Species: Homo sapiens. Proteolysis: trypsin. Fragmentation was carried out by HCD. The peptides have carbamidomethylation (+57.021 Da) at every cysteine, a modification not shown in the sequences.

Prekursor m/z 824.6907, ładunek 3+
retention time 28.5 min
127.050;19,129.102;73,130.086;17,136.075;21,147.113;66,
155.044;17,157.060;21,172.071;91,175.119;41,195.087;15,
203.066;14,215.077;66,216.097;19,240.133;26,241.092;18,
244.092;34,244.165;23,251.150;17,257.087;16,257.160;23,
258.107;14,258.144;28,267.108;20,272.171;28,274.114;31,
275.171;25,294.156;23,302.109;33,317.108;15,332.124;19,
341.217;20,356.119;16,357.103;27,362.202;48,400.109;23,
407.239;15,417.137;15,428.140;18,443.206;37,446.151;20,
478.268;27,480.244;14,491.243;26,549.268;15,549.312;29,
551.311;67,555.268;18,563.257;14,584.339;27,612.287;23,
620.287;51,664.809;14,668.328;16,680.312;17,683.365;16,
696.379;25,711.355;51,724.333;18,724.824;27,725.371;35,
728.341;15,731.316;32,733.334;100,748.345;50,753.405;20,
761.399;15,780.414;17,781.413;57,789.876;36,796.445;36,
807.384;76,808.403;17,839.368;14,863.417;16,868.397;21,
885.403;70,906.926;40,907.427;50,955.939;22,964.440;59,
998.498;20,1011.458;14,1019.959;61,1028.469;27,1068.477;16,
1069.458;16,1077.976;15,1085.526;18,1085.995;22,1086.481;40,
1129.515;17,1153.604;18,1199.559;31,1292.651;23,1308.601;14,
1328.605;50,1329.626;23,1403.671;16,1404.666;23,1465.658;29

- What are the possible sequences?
  [Carbamyl]-GNSDQDSFLHENSLHQEESQK
Est. probability: 0.99
Alternative assignments: -

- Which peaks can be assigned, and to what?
  733.334 = y(12)++; 129.102 = y(1)-H2O; 885.403 = y(7); 215.077 = b(2); 147.113 = y(1); 1019.959 = y(17)-NH3++; 964.440 = y(16)++; 620.287 = y(5); 748.345 = y(6); 1328.605 = y(11); 907.427 = y(15)++ isotope; 362.202 = y(3); 906.926 = y(15)++; 443.206 = y(7)++; 789.876 = y(13)++; 244.092 = DQ internal; 302.109 = b(3); 731.316 = y(6)-NH3; 1199.559 = y(10); 274.114 = a(3); 1465.658 = y(12); 258.144 = y(2)-NH3; 1028.469 = y(17)++; 724.824 = y(12)-NH3++; 491.243 = y(4); 275.171 = y(2); 257.160 = y(2)-H2O; 400.109 = b(4)-NH3; 446.151 = SDQD internal; 267.108 = HE internal; 216.097 = SQ internal; 724.333 = y(12)-H2O++; 1085.526 = y(9); 251.150 = LH internal; 130.086 = y(1)-NH3; 863.417 = y(14)++; 317.108 = NSD internal; 417.137 = b(4); 203.066 = SD internal; 664.809 = y(11)++; 258.107 = QE internal

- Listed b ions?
  b2, b3 and b4.